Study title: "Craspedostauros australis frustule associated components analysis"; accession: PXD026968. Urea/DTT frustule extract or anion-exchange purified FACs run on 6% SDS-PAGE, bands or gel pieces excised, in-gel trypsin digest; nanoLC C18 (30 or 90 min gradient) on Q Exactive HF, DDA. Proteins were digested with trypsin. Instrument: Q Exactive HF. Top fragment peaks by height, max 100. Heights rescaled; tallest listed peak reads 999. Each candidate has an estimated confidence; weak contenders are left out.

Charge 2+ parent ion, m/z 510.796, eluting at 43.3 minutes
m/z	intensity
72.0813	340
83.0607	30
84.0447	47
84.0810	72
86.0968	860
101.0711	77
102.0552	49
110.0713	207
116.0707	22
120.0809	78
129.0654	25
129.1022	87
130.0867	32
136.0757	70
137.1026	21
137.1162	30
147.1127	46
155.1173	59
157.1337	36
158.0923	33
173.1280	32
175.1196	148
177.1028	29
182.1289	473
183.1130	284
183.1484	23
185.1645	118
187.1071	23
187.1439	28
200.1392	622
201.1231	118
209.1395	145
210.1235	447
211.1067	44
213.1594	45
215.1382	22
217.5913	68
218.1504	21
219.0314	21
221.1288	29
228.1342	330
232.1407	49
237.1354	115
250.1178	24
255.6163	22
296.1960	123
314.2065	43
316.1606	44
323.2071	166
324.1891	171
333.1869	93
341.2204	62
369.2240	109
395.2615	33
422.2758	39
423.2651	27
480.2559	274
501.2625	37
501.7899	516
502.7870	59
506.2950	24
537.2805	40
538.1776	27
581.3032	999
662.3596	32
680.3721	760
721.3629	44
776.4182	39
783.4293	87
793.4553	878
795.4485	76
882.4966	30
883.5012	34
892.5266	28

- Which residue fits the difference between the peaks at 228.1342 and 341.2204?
  It works out to 113.0862, which fits leucine or isoleucine (L/I) (residue mass 113.0841).

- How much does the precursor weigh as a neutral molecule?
  The calculation (m/z − 1.00728) × 2 returns 1019.577 Da.

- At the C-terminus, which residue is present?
  R, arginine.

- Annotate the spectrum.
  [(175.1196, "y1 +R"), (232.1407, "y2 +G"), (333.1869, "y3 +T"), (480.2559, "y4 +F"), (581.3032, "y5 +T"), (680.3721, "y6 +V"), (793.4553, "y7 +I"), (892.5266, "y8 +V"), (228.1342, "b2 +QV"), (341.2204, "b3 +I"), (158.0923, "y1-NH3"), (316.1606, "y3-NH3"), (662.3596, "y6-H2O"), (210.1235, "b2-H2O"), (211.1067, "b2-NH3"), (323.2071, "b3-H2O"), (324.1891, "b3-NH3"), (422.2758, "b4-H2O"), (101.0711, "a1"), (200.1392, "a2"), (501.7899, "p-H2O++"), (173.1280, "VT-CO internal"), (183.1130, "VT-H2O internal"), (185.1645, "VI-CO internal"), (201.1231, "VT internal"), (213.1594, "VI internal"), (296.1960, "IVT-H2O internal"), (314.2065, "IVT internal"), (72.0813, "immonium V"), (84.0447, "immonium Q-NH3"), (86.0968, "immonium L/I"), (120.0809, "immonium F")]

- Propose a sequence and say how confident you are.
  QVIVTFTGR (confidence 0.99)

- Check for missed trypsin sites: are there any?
  Zero missed sites.

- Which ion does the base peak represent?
  The ion y5 accounts for m/z 581.3032: the last 5 residues (TFTGR), charge 1+.

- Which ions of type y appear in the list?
  y1, y2, y3, y4, y5, y6, y7 and y8.